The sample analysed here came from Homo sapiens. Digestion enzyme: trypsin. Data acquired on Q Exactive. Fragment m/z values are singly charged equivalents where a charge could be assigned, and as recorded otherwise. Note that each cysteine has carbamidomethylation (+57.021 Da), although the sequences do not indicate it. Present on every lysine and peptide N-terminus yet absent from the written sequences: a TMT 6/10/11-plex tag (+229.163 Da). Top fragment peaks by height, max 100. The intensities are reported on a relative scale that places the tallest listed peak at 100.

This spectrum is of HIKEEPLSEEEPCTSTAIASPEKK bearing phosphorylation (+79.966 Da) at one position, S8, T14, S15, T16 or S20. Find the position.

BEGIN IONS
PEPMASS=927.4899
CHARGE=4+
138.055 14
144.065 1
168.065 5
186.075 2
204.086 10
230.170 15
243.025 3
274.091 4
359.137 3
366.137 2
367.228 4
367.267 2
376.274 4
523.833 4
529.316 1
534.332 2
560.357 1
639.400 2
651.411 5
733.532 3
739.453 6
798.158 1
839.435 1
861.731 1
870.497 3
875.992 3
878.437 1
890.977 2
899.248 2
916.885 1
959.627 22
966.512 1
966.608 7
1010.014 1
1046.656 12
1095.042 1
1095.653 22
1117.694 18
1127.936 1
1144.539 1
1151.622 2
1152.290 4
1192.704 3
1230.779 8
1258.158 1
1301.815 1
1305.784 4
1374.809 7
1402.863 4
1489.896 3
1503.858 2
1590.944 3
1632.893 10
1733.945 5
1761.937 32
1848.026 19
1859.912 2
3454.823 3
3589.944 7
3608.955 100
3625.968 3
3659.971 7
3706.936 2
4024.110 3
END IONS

S8 carries the modification: HIKEEPLS[Phospho]EEEPCTSTAIASPEKK. Modification at S8 explains y12 2+ at 875.992, y11 at 1590.944 and y13 at 1848.026; modification at T14 does not. With the modification on S8 there is a fit to y12 2+ at 875.992, y10 at 1489.896 and y13 at 1848.026; with it on S15 there is not. The assignment to S8 agrees with y9 at 1402.863, y10 at 1489.896 and y13 at 1848.026, while the assignment to T16 does not.

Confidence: confident
Peak assignments: intact tag 230.170, internal PCT 359.137, b1 367.228, y2 2+ 367.267, y1 376.274, y5 2+ 523.833, y8 2+ 651.411, y2 733.532, y12 2+ 875.992, y4 959.627, b4 966.608, b13-H3PO4 2+ 1010.014, y5 1046.656, b5 1095.653, y6 1117.694, b6 1192.704, y7 1230.779, y8 1301.815, b7 1305.784, b8-H3PO4 1374.809, y9 1402.863, y10 1489.896, b9-H3PO4 1503.858, y11 1590.944, b10-H3PO4 1632.893, y12-NH3 1733.945, b11-H3PO4 1761.937, y13 1848.026, b11 1859.912, precursor 3706.936